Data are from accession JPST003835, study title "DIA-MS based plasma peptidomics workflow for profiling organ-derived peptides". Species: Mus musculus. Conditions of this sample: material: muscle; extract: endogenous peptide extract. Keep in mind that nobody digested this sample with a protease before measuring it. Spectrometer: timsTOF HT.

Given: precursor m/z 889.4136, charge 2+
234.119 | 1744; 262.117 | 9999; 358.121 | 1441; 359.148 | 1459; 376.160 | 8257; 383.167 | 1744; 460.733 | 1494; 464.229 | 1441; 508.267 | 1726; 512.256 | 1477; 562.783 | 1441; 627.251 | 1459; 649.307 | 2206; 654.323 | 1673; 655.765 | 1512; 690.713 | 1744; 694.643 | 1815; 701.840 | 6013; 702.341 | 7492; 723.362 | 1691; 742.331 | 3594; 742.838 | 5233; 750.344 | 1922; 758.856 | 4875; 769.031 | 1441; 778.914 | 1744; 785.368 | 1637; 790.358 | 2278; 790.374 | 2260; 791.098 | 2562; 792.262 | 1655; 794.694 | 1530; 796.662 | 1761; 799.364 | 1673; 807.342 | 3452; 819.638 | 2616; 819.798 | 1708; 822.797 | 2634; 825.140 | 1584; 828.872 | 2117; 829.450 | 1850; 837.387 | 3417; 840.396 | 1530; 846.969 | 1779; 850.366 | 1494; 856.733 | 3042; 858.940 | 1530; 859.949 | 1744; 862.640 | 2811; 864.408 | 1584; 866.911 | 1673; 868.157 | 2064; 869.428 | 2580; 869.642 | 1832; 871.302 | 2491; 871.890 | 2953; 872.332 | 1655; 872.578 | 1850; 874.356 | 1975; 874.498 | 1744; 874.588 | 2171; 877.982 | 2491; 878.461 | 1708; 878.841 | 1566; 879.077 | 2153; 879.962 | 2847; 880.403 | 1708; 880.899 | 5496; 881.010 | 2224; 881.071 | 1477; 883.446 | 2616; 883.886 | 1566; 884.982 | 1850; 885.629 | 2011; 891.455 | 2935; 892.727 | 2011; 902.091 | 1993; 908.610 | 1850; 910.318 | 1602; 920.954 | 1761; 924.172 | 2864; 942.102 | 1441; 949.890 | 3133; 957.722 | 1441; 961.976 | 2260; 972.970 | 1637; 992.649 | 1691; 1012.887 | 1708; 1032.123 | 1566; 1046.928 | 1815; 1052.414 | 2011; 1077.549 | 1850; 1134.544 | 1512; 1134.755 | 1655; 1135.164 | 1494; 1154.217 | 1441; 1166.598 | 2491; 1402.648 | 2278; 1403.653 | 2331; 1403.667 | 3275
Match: NFNPGNYFTKGGADLY (prob. 0.90)
Mods: none
Elemental formula: C82H112N20O25
Calculated monoisotopic mass: 1776.8107 Da
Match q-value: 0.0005
Source protein: Semenoclotin (Q62216)
Neutral mass: 1776.813 Da
Order not fixed by the main ion series: N1-F2, P4-N6, F8-T9, K10-G12, A13-D14, L15-Y16
Marked peaks:
mz,ion
234.119,a2
262.117,b2
376.160,b3
383.167,internal NPGN
627.251,b6-NH3
649.307,b12^2+
701.840,y13^2+
702.341,y13^2+ isotope
723.362,y7
742.331,b14^2+
742.838,b14^2+ isotope
750.344,y14-NH3^2+
758.856,y14^2+
790.358,b15-NH3^2+
807.342,b7
880.403,p-H2O^2+
880.899,p-NH3^2+
1134.544,y10
1402.648,y13
1403.653,y13 isotope